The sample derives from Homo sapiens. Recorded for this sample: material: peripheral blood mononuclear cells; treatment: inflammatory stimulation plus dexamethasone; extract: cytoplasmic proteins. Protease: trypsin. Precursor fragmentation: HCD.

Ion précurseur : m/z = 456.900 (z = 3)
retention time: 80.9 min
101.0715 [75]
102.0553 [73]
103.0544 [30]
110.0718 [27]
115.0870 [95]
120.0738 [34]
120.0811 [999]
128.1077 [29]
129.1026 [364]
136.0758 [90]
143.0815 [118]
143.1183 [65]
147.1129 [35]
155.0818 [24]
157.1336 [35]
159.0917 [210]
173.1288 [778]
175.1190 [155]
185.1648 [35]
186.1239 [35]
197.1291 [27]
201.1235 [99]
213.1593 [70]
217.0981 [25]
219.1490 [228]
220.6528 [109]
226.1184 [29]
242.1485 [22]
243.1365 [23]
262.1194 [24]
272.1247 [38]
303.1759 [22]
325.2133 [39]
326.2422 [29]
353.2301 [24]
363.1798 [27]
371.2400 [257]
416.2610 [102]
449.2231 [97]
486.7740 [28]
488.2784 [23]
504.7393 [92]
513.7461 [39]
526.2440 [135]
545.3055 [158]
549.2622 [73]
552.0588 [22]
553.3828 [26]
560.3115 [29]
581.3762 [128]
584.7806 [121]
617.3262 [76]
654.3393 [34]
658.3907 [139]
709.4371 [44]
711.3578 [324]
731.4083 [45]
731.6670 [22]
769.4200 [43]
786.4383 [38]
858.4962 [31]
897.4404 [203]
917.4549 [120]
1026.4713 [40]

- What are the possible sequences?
  SLAAEWGKYGMR
How sure: 90%

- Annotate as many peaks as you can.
  102.0553 -> immonium E, 136.0758 -> immonium Y, 159.0917 -> immonium W, 173.1288 -> a(2), 175.1190 -> y(1), 201.1235 -> b(2), 272.1247 -> int(AAE), 363.1798 -> y(3), 449.2231 -> y(7)^2, 504.7393 -> y(8)-H2O^2, 513.7461 -> y(8)^2, 526.2440 -> y(4), 549.2622 -> y(9)^2, 584.7806 -> y(10)^2, 654.3393 -> y(5), 711.3578 -> y(6), 897.4404 -> y(7), 1026.4713 -> y(8)

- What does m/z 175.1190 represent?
  The ion observed at m/z 175.1190 is y(1). It represents the last residue (R), charge 1+.